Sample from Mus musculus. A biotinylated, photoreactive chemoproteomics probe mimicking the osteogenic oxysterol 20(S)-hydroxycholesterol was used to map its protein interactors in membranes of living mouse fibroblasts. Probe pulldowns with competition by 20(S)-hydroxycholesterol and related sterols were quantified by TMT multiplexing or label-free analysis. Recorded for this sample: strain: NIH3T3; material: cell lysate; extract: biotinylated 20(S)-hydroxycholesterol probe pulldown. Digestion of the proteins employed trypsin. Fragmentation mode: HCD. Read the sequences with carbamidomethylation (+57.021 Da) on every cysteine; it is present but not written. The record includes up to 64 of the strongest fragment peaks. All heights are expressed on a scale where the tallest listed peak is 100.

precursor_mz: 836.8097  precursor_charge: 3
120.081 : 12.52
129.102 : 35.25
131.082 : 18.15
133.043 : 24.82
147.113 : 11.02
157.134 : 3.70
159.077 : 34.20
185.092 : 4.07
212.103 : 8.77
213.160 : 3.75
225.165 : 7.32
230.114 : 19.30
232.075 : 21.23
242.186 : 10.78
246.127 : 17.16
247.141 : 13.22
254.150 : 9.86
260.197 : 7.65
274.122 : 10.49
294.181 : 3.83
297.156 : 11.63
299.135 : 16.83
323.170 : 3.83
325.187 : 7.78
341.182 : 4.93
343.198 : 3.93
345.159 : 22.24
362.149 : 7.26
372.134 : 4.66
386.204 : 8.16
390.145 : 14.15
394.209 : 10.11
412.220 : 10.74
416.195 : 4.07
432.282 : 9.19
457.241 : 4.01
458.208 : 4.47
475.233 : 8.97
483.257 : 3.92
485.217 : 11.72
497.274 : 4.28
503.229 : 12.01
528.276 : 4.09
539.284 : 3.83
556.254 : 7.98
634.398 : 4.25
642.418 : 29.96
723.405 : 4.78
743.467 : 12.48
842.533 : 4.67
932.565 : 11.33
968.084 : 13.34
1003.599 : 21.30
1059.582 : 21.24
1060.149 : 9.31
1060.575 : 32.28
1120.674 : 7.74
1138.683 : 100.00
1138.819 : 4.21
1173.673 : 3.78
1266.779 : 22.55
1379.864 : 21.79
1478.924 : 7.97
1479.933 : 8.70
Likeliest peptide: SAACLAAGNTLVLKPAQVTPLTALK, probability 0.99
Calculated monoisotopic mass: 2507.4145 Da
Matched intensity: 75%
Backbone bonds with an ion: 16 of 24
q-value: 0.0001
Species: Mus musculus
Precursor neutral mass: 2507.407 Da
Residues the ladder does not order: S1-A2, G8-L11, P15-Q17, P20-L21, T22-A23
Interpreted peaks: 129.102 = y1-H2O+, 131.082 = a2+, 133.043 = immonium C(cam), 147.113 = y1+, 159.077 = b2+, 212.103 = b3-H2O+, 213.160 = internal LV, 230.114 = b3+, 232.075 = internal AC, 242.186 = y2-H2O+, 246.127 = internal CL-CO, 260.197 = y2+, 274.122 = internal CL, 297.156 = internal PAQ, 345.159 = internal ACL, 362.149 = a4+, 372.134 = b4-H2O+, 386.204 = internal GNTL, 390.145 = b4+, 416.195 = internal AACL, 432.282 = y4+, 475.233 = a5+, 485.217 = b5-H2O+, 497.274 = internal PAQVT, 503.229 = b5+, 556.254 = b6-H2O+, 642.418 = y6+, 743.467 = y7+, 842.533 = y8+, 932.565 = y18++, 968.084 = y19++, 1003.599 = y20++, 1060.149 = y21++, 1120.674 = y11-H2O+, 1138.683 = y11+, 1266.779 = y12+, 1379.864 = y13+, 1478.924 = y14+, 1479.933 = y14+ 13C